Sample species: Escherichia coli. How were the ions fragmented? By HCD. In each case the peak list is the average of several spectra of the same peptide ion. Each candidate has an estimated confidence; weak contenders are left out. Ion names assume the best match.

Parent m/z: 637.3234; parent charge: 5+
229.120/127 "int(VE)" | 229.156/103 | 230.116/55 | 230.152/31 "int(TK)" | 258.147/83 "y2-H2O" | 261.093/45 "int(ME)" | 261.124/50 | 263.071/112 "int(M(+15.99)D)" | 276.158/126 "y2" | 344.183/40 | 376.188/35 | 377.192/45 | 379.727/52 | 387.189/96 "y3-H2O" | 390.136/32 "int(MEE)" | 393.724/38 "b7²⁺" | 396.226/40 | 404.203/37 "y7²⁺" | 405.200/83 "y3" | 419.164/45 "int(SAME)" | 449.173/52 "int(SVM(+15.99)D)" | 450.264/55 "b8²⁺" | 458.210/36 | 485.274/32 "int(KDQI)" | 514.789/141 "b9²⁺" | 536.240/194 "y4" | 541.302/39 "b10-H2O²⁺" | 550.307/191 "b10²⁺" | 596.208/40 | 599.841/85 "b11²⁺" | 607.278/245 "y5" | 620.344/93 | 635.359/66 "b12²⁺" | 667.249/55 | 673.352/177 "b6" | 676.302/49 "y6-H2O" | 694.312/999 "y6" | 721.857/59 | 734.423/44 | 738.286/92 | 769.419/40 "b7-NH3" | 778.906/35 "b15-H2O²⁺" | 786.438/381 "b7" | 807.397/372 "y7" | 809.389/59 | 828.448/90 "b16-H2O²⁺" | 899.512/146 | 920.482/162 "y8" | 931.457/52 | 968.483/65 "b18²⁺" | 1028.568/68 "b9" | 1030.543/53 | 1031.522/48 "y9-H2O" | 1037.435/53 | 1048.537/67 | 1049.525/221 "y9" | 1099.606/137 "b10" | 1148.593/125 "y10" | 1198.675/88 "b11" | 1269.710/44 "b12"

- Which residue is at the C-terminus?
  That is lysine (K).

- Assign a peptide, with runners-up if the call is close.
  1. SITKDQIIEAVAAM(+15.99)SVM(+15.99)DVVELISAMEEK (99%)

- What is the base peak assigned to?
  m/z 694.312 represents y6, namely the last 6 residues (SAMEEK), charge 1+.

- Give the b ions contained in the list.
  b6, b7, b8, b9, b10, b11, b12 and b18.